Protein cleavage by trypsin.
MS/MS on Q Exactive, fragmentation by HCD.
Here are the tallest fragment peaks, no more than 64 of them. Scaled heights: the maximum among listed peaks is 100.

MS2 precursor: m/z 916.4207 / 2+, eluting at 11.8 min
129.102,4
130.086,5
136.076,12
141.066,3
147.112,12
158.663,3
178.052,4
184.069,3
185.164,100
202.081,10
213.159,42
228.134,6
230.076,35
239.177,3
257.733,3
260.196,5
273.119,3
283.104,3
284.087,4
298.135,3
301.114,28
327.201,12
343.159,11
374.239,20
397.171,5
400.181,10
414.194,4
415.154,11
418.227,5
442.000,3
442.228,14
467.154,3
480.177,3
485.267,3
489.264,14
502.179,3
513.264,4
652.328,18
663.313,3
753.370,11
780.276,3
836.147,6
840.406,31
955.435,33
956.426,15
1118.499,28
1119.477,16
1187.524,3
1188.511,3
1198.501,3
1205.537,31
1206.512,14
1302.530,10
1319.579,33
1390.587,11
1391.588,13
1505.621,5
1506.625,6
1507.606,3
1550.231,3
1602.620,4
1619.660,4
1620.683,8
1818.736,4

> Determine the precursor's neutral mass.
1830.827 Da = 2 × (m/z − 1.00728).

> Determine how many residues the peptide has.
A total of 16 residues.

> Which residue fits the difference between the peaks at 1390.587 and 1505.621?
Difference 115.034, in line with aspartate (D) (residue mass 115.027).

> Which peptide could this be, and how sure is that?
VINDANSYDSTYDNIK - firm, 99%

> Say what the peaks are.
129.102 y1-H2O | 130.086 y1-NH3 | 136.076 immonium Y | 147.112 y1 | 184.069 NS-H2O internal | 185.164 a2 | 202.081 NS internal | 213.159 b2 | 228.134 IN internal | 230.076 ND internal | 260.196 y2 | 273.119 ANS internal | 301.114 NDA internal | 327.201 b3 | 343.159 IND internal | 374.239 y3 | 414.194 INDA internal | 415.154 NDAN internal | 442.228 b4 | 485.267 a5 | 489.264 y4 | 513.264 b5 | 652.328 y5 | 753.370 y6 | 840.406 y7 | 955.435 y8 | 1118.499 y9 | 1187.524 y10-H2O | 1188.511 y10-NH3 | 1205.537 y10 | 1302.530 y11-NH3 | 1319.579 y11 | 1390.587 y12 | 1391.588 y12 13C | 1505.621 y13 | 1506.625 y13 13C | 1619.660 y14